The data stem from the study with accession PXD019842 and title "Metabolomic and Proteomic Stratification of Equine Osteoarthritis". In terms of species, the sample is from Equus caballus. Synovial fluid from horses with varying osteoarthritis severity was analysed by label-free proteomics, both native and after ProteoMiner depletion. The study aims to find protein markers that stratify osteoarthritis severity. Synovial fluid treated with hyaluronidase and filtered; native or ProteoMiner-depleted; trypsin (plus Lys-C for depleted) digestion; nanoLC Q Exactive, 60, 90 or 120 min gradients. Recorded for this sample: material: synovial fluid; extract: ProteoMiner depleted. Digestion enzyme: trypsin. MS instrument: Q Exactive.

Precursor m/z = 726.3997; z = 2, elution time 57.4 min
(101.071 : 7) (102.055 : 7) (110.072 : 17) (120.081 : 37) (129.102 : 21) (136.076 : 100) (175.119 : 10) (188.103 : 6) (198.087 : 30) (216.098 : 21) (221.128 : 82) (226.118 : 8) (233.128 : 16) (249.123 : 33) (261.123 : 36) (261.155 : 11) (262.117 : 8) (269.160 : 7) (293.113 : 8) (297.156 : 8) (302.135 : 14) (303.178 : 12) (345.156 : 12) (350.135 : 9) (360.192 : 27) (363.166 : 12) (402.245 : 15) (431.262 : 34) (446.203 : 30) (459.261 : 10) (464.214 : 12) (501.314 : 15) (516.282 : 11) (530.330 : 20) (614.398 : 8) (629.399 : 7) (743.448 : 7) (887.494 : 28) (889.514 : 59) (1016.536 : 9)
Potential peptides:
1. TFNTVPYVVGLNK (99%)
Molecular formula: C68H106N16O19 | Calculated mass: 1450.7820 Da | Error: +1.9 ppm | Share of listed intensity explained: 77% | Backbone bonds with an ion: 8 of 12 | Observed mass: 1450.785 Da | Residues the ladder does not order: T1-F2, P6-Y7, G10-L11, N12-K13
Interpreted peaks: 120.081 imm F, 129.102 y1-H2O, 136.076 imm Y, 188.103 NT-CO internal, 198.087 NT-H2O internal, 216.098 NT internal, 221.128 a2, 233.128 PY-CO internal, 249.123 b2, 261.123 PY internal, 261.155 y2, 262.117 FN internal, 345.156 b3-H2O, 360.192 VPY internal, 363.166 b3, 431.262 y4, 446.203 b4-H2O, 459.261 VPYV internal, 464.214 b4, 516.282 PYVVG internal, 530.330 y5, 629.399 y6, 889.514 y8